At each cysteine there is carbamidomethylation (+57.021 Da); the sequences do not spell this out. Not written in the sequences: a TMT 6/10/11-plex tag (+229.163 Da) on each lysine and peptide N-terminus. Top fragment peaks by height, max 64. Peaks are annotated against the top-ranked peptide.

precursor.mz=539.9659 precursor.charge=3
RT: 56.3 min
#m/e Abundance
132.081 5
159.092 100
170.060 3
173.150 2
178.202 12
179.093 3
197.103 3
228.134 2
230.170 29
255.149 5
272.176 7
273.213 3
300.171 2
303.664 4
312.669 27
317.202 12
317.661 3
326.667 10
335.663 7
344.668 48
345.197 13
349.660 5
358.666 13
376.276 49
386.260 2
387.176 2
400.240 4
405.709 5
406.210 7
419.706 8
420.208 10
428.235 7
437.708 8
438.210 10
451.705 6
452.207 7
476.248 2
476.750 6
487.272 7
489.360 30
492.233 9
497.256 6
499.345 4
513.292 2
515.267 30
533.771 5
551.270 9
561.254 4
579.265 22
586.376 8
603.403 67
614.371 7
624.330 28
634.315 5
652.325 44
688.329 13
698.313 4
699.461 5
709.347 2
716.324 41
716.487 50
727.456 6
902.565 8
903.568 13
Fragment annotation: {"376.276": "y1 +K", "489.360": "y2 +L", "603.403": "y3 +N", "716.487": "y4 +L", "902.565": "y5 +W", "345.197": "b1 +D", "492.233": "b2 +M[Oxidation]", "579.265": "b3 +S", "716.324": "b4 +H", "358.666": "b4++", "451.705": "b5++ +W", "586.376": "y3-NH3", "699.461": "y4-NH3", "428.235": "b2-CH4SO", "515.267": "b3-CH4SO", "561.254": "b3-H2O", "652.325": "b4-CH4SO", "698.313": "b4-H2O", "349.660": "b4-H2O++", "317.202": "a1", "551.270": "a3", "688.329": "a4", "228.134": "internal LN", "272.176": "internal WL-CO", "300.171": "internal WL", "159.092": "imm W", "230.170": "tag ion", "452.207": "b5++ iso1"}
Candidate peptides: {"DM[Oxidation]SHWLNLK": "confident, 99%"}
Modifications: oxidation on M2
Elemental formula: C67[13C]8H118N16[15N]2O19S
Mass error: +0.5 ppm
Share of listed intensity explained: 67%
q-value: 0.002
Source protein: UDP-glucuronosyltransferase 2A3 (Ugt2a3, Q8BWQ1)
Location: 32-40
Protein's organism: Mus musculus
Measured neutral mass: 1616.876 Da
Cleavage: one end was not made by the enzyme
Order not shown by the fragments: none

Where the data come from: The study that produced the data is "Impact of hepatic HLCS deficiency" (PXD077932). The sample under study is from Mus musculus. Recorded for this sample: run type: fraction series; material: liver; genotype: Hlcs floxed; time: 24 h fasted; tmt mix: eGFP-injected control and iCre-injected Hlcs liver knockout; fraction: 8. The peptides come from proteins digested with trypsin. The instrument in this experiment was Orbitrap Fusion Lumos; ions were fragmented by HCD.